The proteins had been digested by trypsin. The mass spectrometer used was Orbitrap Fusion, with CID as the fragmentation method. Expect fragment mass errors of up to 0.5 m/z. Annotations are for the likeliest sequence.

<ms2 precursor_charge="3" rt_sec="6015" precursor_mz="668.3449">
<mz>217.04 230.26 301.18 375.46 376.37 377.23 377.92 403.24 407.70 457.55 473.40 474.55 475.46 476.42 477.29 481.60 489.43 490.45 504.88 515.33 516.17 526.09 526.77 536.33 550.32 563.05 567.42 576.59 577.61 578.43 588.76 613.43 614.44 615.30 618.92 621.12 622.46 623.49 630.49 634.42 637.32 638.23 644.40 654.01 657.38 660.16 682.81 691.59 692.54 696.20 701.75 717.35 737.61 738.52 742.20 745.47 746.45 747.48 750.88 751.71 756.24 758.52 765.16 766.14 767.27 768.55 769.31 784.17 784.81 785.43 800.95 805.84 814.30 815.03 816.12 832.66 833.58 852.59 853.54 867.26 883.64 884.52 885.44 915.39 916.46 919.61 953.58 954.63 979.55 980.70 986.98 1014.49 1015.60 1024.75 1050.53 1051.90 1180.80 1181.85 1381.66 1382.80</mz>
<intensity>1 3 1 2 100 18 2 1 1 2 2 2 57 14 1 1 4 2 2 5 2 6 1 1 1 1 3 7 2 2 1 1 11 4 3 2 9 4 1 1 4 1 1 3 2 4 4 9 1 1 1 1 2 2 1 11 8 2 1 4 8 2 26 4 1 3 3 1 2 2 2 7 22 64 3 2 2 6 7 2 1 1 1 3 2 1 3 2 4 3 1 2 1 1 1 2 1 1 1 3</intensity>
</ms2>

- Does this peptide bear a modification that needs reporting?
  Yes, the peptide has a TMT 6/10/11-plex tag on the N-terminus, oxidation on M7 and a TMT 6/10/11-plex tag on K14.

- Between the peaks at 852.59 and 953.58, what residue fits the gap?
  gap=100.99; residue=threonine (T); residue mass=101.05

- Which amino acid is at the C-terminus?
  K (lysine).

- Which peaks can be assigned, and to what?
  376.37 y1+ | 377.23 y1+ 13C | 475.46 y2+ | 476.42 y2+ 13C | 515.33 b3+ | 516.17 b3+ 13C | 567.42 b9-H2O++ | 576.59 b9++ | 614.44 b4+ | 615.30 b4+ 13C | 622.46 y3+ | 623.49 y3+ 13C | 691.59 b11++ | 737.61 y4+ | 745.47 b5+ | 765.16 b12++ | 814.30 b13++ | 852.59 y5+ | 953.58 y6+ | 979.55 b7+ | 980.70 b7+ 13C

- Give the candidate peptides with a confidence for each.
  (+229.16)-ADVVMSM(+15.99)ATDDFVK(+229.16) (0.90) / (+229.16)-ADVVM(+15.99)SMATDDFVK(+229.16) (0.05)

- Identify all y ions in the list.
  y1, y2, y3, y4, y5 and y6.

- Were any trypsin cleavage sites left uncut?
  There are none.

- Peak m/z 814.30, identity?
  The signal at m/z 814.30 is annotated b13++: the first 13 residues (ADVVMSMATDDFV), charge 2+.